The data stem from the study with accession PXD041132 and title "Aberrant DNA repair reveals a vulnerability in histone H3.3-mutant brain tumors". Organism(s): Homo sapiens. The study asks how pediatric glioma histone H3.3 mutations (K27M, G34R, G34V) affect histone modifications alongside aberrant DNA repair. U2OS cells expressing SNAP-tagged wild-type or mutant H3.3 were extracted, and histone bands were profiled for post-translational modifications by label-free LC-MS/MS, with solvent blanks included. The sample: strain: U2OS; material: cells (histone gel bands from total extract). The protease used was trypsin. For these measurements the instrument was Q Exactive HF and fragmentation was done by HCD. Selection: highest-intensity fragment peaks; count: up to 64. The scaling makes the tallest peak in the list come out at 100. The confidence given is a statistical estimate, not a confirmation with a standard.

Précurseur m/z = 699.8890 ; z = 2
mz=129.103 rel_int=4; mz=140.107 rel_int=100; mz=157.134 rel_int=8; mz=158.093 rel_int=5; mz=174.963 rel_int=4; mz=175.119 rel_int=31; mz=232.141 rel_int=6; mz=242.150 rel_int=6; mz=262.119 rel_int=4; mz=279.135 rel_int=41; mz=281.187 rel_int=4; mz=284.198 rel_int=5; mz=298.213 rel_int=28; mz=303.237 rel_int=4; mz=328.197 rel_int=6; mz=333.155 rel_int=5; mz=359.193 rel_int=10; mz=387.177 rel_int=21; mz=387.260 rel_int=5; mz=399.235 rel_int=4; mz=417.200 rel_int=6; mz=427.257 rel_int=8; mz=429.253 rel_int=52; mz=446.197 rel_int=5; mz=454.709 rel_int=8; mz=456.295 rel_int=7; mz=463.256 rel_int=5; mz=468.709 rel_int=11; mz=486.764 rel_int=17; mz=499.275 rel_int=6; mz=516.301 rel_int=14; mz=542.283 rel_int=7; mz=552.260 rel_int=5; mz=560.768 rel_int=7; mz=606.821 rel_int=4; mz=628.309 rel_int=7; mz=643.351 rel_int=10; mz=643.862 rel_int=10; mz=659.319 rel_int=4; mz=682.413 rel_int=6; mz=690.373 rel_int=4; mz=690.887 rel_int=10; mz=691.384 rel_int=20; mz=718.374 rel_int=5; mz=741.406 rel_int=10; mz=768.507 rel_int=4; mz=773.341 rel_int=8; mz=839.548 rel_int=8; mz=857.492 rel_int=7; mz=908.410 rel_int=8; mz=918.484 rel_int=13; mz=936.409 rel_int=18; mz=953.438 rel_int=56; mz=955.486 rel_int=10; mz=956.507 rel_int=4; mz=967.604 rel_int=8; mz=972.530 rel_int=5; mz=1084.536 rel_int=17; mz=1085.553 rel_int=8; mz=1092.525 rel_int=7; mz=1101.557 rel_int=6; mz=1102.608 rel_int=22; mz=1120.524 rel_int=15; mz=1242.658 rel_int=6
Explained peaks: 175.119 = y1 +R, 232.141 = y2 +G, 516.301 = y4 +QR, 857.492 = y7 +VLE, 429.253 = y7++, 972.530 = y8 +D, 486.764 = y8++, 1101.557 = y9 +E, 643.351 = y10++ +K(+56.03), 298.213 = b2 +LK(+56.03), 427.257 = b3 +E, 542.283 = b4 +D, 158.093 = y1-NH3, 499.275 = y4-NH3, 741.406 = y6-NH3, 1084.536 = y9-NH3, 281.187 = b2-NH3, 690.887 = precursor-H2O++, 691.384 = precursor-NH3++
Candidate sequences:
* LK(+56.03)EDVLEQRGR (fairly high)
Modified residues: propionylation on K2
Calculated monoisotopic mass: 1397.7627 Da
Backbone bonds with an ion: 7 of 10
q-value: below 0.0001
Precursor neutral mass: 1397.763 Da
Order not fixed by the main ion series: V5-E7, Q8-R9